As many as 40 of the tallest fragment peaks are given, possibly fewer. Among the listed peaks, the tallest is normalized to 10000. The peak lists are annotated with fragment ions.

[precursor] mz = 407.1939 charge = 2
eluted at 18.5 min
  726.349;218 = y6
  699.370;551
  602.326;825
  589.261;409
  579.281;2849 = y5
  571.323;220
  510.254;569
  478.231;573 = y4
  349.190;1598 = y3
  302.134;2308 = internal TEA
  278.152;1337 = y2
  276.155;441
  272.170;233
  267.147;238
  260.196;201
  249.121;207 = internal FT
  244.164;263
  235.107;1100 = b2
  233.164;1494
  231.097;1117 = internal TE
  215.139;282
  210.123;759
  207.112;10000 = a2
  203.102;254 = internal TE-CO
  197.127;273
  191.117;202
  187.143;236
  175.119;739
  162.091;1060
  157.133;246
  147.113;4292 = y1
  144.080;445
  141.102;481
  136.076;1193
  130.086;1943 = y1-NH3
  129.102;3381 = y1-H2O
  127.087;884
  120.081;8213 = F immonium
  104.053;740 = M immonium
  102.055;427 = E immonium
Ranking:
- SFTEAMK: near certain, 99%
Formula: C35H56N8O12S; Precursor mass error: -0.7 ppm; Share of listed intensity explained: 77%; Bond coverage: 6 of 6; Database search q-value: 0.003; Order taken from the database: none

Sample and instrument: The sample was prepared from Prorocentrum donghaiense. The sample: material: cells (field phytoplankton); setting: coastal sea, dinoflagellate bloom area; extract: tryptic peptides, high-pH reversed-phase fraction. Digestion was done with trypsin. Instrument = Q Exactive HF; fragmentation = HCD.